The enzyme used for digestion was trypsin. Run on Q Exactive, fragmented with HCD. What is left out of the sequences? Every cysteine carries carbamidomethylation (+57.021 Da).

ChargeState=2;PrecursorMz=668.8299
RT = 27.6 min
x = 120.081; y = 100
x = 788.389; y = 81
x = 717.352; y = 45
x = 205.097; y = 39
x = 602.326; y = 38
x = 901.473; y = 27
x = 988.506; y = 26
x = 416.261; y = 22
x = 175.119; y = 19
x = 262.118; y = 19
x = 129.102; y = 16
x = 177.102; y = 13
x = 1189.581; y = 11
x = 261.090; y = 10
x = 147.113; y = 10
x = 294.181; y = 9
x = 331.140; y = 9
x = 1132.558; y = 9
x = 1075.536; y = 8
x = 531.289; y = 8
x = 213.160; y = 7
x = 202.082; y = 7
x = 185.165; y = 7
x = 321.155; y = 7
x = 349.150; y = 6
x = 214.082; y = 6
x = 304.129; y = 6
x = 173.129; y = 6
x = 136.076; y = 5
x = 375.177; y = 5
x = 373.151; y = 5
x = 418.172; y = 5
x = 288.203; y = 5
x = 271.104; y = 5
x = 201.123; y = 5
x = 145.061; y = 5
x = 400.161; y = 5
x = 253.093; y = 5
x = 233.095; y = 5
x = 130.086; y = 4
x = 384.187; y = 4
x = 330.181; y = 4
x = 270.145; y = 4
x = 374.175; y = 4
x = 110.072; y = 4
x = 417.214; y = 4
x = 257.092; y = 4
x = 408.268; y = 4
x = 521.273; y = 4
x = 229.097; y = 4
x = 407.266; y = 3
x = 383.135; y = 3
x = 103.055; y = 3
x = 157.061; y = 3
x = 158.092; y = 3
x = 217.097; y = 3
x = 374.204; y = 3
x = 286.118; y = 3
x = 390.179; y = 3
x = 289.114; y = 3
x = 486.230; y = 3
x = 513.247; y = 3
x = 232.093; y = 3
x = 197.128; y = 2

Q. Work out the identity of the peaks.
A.
imm(F) 120.081
int. GS 145.061
y(1)-NH3 158.092
int. SL-CO 173.129
y(1) 175.119
a(2) 177.102
int. SL 201.123
int. GGS 202.082
b(2) 205.097
int. GSS-H2O 214.082
int. GSS 232.093
b(3) 262.118
y(2) 288.203
int. GGSS 289.114
a(4) 321.155
b(4)-H2O 331.140
b(4) 349.150
y(3) 416.261
b(5)-H2O 418.172
y(4) 531.289
y(5) 602.326
y(6) 717.352
y(7) 788.389
y(8) 901.473
y(9) 988.506
y(10) 1075.536
y(11) 1132.558
y(12) 1189.581

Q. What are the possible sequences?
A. FGGSSLADAN[Deamidated]QIR, 0.95

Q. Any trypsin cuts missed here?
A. Missed sites: 0.

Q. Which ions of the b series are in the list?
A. b2, b3 and b4.

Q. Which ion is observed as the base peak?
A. m/z 120.081 is imm(F): the immonium ion of phenylalanine.

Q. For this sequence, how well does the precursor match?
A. Referenced to the computed m/z of 668.8282, the error is +2.5 ppm.